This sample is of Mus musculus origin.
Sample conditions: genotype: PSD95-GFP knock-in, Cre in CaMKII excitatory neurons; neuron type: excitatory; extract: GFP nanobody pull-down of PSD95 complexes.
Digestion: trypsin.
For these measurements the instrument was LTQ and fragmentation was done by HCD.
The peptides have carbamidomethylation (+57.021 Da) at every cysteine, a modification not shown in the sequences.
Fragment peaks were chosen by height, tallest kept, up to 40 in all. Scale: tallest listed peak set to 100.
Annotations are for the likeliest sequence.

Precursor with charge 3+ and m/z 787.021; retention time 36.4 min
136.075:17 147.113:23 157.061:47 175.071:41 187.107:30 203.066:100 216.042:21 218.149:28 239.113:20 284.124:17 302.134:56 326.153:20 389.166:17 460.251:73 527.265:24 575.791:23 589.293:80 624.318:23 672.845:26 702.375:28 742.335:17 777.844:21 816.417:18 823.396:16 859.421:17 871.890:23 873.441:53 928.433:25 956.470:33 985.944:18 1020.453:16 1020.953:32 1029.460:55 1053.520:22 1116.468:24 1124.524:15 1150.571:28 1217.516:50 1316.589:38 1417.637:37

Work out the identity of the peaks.
136.08 = imm. Y | 147.11 = y1 | 175.07 = a2 | 187.11 = internal VS | 203.07 = b2 | 216.04 = imm. Y(ph) | 218.15 = y2 | 239.11 = internal TH | 284.12 = b3-18 | 302.13 = b3 | 389.17 = b4 | 460.25 = y5 | 589.29 = y6 | 702.38 = y7 | 777.84 = y14^2+ | 816.42 = y8 | 871.89 = y16^2+ | 873.44 = y9 | 928.43 = y17^2+ | 985.94 = y18^2+ | 1020.45 = y19-18^2+ | 1020.95 = y19-17^2+ | 1029.46 = y19^2+ | 1116.47 = y10 | 1124.52 = b11-18 | 1217.52 = y11 | 1316.59 = y12 | 1417.64 = y13

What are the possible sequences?
SDVSDISTHTVTY(ph)GNIEGNAAK
Estimated confidence: 0.99
Also possible: none close

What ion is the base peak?
Ion b2 is the peak at m/z 203.066: the first 2 residues (SD), charge 1+.

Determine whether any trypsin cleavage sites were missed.
No, none.

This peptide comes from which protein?
Glutamate receptor ionotropic, NMDA 2B (Grin2b, Q01097), residues 1058 to 1079.